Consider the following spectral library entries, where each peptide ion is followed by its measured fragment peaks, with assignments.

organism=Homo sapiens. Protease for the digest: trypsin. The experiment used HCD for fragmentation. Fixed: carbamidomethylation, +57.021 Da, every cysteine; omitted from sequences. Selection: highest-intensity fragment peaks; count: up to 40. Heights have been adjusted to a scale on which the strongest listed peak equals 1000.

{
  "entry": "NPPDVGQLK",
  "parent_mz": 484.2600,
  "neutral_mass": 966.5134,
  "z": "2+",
  "productMz": [110.071,111.044,125.071,129.055,129.102,130.086,147.113,153.066,167.081,184.108,195.076,212.103,213.087,250.118,260.196,285.155,312.154,365.146,378.716,396.164,397.168,418.230,427.242,445.277,445.740,446.233,467.238,475.257,475.754,497.233,544.345,582.323,590.276,594.289,610.320,623.290,659.372,738.411,739.405,756.424],
  "ab": [32,65,135,73,73,34,80,54,34,293,42,94,70,42,55,31,31,63,376,31,34,167,532,163,41,34,419,34,41,57,277,32,35,36,45,38,222,33,35,1000],
  "annotation": ["","","","","y1-H2O","y1-NH3","y1","","","a2","b2-NH3","b2","internal PD","","y2","internal VGQ","internal PDV","","y7(2+)","","","","y8(2+)","y4","","","","prec-H2O(2+)","prec-NH3(2+)","internal PDVGQ","y5","","","internal PPDVGQ","internal PDVGQL","","y6","y7-H2O","y7-NH3","y7"]
}
Estimated probability: 0.90

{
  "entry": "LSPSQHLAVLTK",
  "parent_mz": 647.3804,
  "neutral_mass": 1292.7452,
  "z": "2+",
  "productMz": [110.072,120.081,129.102,130.087,147.113,159.092,173.129,175.119,201.123,248.160,260.197,302.362,331.140,361.244,402.179,498.799,531.350,538.320,538.813,547.323,554.800,575.313,590.839,595.833,614.840,615.341,629.352,637.819,638.372,644.436,733.395,778.413,781.495,866.466,891.504,892.490,898.536,933.511,962.531,1093.638],
  "ab": [39,36,197,65,134,208,80,42,70,89,47,39,104,52,72,40,35,86,38,1000,76,52,207,58,82,92,43,71,76,47,38,66,77,81,64,39,41,38,67,117],
  "annotation": ["Imm-H","","y1-H2O","y1-NH3","y1","","a2","","b2","y2","","","","y3","","y9(2+)","y5","y10-H2O(2+)","y10-NH3(2+)","y10(2+)","","","y11(2+)","","","","","","prec-H2O(2+)","y6","","","y7","","","","","b9","","y10"]
}
Estimated probability: 0.99